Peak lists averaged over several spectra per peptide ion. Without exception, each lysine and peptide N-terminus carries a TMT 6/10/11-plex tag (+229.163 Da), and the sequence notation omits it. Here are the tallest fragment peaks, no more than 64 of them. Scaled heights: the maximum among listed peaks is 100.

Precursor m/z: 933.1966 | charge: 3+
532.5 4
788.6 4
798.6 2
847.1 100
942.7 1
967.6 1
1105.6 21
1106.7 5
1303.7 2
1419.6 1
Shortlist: {"TLTAVHDGILEDVVYPAEIVGK": 0.60}
Fragment ions: 532.5 (y3), 788.6 (b13-H2O^2), 847.1 (b14^2), 942.7 (y7), 967.6 (b7), 1105.6 (y8), 1106.7 (y8 isotope), 1303.7 (y10)

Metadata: Species of origin: Zea mays. Fragmentation used: CID. The fragment scans are low resolution (about ±0.5 m/z).